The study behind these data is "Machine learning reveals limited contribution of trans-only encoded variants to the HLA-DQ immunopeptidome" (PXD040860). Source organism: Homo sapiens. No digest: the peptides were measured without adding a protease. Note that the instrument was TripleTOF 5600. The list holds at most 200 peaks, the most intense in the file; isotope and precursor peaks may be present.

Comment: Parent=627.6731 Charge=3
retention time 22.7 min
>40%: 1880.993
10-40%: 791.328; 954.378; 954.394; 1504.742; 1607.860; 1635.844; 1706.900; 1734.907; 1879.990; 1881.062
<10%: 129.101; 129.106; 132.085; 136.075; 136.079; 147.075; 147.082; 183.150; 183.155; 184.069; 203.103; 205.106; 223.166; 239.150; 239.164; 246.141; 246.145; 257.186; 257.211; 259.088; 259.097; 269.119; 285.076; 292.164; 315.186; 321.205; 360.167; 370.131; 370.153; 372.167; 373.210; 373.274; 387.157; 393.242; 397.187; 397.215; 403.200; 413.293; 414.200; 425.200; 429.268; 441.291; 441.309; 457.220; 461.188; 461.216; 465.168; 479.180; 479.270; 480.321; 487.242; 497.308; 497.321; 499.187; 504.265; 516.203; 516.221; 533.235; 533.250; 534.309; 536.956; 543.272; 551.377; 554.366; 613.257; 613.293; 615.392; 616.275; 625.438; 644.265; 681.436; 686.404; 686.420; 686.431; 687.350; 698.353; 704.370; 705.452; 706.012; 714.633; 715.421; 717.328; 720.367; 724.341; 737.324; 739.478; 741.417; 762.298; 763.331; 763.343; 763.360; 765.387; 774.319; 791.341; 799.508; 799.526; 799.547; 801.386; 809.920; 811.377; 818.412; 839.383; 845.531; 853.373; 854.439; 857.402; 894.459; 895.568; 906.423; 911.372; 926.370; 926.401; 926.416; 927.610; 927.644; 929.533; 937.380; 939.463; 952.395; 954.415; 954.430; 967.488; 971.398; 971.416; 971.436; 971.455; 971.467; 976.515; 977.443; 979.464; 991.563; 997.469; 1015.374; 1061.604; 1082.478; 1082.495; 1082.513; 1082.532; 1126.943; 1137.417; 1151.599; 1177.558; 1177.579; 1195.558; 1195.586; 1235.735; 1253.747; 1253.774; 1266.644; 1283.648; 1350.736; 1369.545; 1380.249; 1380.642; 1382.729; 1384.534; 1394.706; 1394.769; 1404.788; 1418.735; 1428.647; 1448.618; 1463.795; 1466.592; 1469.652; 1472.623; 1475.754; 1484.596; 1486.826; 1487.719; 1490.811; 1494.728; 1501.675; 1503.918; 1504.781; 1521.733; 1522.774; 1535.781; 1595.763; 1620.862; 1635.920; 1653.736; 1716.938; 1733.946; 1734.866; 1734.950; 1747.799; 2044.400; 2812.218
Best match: DDREQFYKIAKQIVQ (0.99)
Modified residues: none
Elemental formula: C84H133N23O26
Calculated monoisotopic mass: 1879.9792 Da
Error: +9.7 ppm
Backbone bonds with an ion: 12 of 14
Source protein: Ubiquitin-conjugating enzyme E2 G2 (UBE2G2, P60604)
Peak assignments: 136.075 [imm(Y)] | 147.075 [y1] | 246.145 [y2] | 370.131 [b3-NH3] | 387.157 [b3] | 499.187 [b4-NH3] | 516.203 [b4] | 533.235 [b8-NH3++] | 615.392 [y5] | 616.275 [a5] | 644.265 [b5] | 686.420 [y6] | 763.343 [a6] | 774.319 [b6-NH3] | 791.328 [b6] | 799.508 [y7] | 809.920 [b13-NH3++] | 818.412 [b13++] | 926.401 [a7] | 927.610 [y8] | 937.380 [b7-NH3] | 954.394 [b7] | 1082.495 [b8] | 1177.558 [b9-H2O] | 1195.586 [b9] | 1266.644 [b10] | 1394.706 [b11] | 1504.742 [b12-H2O] | 1522.774 [b12] | 1607.860 [a13] | 1635.844 [b13] | 1716.938 [b14-H2O] | 1734.907 [b14] | 1880.993 [p]